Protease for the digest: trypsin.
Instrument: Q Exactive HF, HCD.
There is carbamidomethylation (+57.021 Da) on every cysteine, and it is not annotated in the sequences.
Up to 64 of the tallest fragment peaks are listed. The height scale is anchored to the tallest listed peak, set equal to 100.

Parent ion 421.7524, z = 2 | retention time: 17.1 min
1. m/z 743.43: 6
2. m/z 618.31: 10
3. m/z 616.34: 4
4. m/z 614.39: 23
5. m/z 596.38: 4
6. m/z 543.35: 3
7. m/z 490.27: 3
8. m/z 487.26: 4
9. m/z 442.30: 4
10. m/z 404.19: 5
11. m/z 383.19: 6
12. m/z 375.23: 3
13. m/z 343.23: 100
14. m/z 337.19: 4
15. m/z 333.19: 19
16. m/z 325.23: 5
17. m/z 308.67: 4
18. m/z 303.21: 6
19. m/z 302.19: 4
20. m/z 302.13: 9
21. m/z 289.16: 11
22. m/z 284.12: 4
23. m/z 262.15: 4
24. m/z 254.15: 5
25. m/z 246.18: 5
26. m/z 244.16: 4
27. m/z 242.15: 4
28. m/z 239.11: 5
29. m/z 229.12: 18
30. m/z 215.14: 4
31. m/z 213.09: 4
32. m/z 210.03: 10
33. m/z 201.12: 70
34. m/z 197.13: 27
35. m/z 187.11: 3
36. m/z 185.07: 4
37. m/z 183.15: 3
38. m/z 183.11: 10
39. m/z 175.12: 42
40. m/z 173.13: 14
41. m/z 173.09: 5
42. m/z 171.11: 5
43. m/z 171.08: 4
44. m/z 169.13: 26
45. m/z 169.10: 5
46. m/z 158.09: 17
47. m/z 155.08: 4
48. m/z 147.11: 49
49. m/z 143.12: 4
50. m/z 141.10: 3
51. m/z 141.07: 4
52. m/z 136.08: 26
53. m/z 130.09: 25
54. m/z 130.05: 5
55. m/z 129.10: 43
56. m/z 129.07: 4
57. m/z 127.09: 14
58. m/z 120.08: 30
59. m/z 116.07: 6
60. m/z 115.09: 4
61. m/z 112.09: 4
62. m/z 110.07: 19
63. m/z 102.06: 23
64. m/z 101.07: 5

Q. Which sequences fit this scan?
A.
1) VEATVPVK (99%)

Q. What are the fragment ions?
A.
mz,ion
147.11,y1
246.18,y2
343.23,y3
442.30,y4
543.35,y5
614.39,y6
743.43,y7
229.12,b2
129.10,y1-H2O
130.09,y1-NH3
325.23,y3-H2O
596.38,y6-H2O
383.19,b4-H2O
201.12,a2
284.12,internal EAT-H2O
302.13,internal EAT
102.06,Imm-E

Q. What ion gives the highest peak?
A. The peak at m/z 343.23 is the ion y3, which here means the last 3 residues (PVK), charge 1+.